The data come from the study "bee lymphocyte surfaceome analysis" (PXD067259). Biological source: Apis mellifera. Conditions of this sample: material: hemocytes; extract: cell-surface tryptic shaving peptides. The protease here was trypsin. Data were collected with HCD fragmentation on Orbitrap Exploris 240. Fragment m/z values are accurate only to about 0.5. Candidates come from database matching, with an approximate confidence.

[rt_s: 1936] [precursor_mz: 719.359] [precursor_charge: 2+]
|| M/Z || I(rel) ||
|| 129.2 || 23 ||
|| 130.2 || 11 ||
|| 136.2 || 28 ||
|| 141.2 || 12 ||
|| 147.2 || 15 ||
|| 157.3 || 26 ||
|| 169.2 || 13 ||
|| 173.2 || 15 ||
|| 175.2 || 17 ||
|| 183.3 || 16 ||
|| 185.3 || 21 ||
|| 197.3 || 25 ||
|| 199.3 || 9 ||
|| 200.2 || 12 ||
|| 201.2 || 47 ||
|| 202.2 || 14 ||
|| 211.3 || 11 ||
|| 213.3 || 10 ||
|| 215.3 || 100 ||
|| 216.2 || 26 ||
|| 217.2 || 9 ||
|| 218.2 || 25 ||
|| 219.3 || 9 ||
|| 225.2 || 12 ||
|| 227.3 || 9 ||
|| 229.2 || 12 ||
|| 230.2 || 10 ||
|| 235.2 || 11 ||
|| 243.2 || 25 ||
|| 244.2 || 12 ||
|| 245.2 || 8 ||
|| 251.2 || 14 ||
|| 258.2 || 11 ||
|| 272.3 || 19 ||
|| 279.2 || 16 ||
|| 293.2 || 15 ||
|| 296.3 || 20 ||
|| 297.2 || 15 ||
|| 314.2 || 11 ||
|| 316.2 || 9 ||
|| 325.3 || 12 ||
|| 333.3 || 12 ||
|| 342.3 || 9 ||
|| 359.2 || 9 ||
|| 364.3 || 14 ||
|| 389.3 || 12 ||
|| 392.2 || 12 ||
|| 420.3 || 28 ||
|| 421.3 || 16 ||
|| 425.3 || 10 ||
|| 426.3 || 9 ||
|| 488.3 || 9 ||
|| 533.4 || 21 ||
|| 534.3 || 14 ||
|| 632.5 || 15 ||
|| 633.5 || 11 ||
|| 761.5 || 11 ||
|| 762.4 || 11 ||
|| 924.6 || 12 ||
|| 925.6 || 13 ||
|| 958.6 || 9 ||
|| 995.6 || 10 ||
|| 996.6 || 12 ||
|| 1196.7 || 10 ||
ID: EIAEAYEVLSDAK
Certainty: 99%
Elemental formula: C63H100N14O24 | Calculated monoisotopic mass: 1436.7035 Da | Explained intensity: 44% | Bond coverage: 11 of 12 | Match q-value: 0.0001 | Precursor neutral mass: 1436.703 Da
Labelled peaks:
| m/z | ion |
|---|---|
| 147.2 | y1 |
| 218.2 | y2 |
| 333.3 | y3 |
| 420.3 | y4 |
| 533.4 | y5 |
| 632.5 | y6 |
| 761.5 | y7 |
| 924.6 | y8 |
| 995.6 | y9 |
| 243.2 | b2 |
| 314.2 | b3 |
| 129.2 | y1-H2O |
| 200.2 | y2-H2O |
| 201.2 | y2-NH3 |
| 316.2 | y3-NH3 |
| 225.2 | b2-H2O |
| 296.3 | b3-H2O |
| 425.3 | b4-H2O |
| 215.3 | a2 |
| 136.2 | imm Y |